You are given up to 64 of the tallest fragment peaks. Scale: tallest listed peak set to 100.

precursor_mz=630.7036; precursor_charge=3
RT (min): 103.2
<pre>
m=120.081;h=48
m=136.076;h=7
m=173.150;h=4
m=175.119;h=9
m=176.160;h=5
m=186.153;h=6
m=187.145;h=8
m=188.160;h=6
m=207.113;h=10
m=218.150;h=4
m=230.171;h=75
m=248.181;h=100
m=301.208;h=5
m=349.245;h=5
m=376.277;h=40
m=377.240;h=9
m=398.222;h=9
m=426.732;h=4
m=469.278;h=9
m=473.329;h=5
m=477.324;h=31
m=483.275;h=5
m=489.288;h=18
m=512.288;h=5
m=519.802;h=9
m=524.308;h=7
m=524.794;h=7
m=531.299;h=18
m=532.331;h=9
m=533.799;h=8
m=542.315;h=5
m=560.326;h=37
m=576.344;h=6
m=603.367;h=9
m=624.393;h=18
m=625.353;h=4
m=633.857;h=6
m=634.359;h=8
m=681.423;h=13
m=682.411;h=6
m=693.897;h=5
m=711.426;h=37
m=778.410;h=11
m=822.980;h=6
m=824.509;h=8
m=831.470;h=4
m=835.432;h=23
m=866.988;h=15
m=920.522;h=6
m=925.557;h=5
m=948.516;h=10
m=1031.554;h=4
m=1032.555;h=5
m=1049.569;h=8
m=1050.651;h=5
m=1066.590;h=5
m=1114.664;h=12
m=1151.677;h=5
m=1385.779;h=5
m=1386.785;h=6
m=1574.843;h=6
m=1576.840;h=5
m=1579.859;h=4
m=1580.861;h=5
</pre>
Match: (+229.16)-FFRDGLTISFTK(+229.16), confident, 99%
Monoisotopic mass: 1889.0817 Da; Mass error: +3.9 ppm; Source protein: Ubiquitin carboxyl-terminal hydrolase 9X (Usp9x, P70398); Position in protein: 119-130; Organism: Mus musculus; Precursor neutral mass: 1889.089 Da; Residues the ladder does not order: R3-D4
Fragment ions: 376.277: y1+ | 477.324: y2+ | 624.393: y3+ | 711.426: y4+ | 824.509: y5+ | 925.557: y6+ | 377.240: b1+ | 524.308: b2+ | 398.222: b4++ | 426.732: b5++ | 483.275: b6++ | 1066.590: b7+ | 533.799: b7++ | 633.857: b9++ | 778.410: b4-NH3+ | 835.432: b5-NH3+ | 948.516: b6-NH3+ | 1049.569: b7-NH3+ | 524.794: b7-H2O++ | 349.245: a1+ | 120.081: imm. F | 230.171: tag ion | 634.359: b9++ isotope

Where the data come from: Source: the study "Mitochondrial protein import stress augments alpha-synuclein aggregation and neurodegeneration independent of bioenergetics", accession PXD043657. The sample under study is from Mus musculus. The sample: material: spinal cord, Triton X-100 insoluble fraction; extract: 0.5% Triton X-100 insoluble fraction. Protease for the digest: trypsin. These spectra were measured on Orbitrap Fusion Lumos.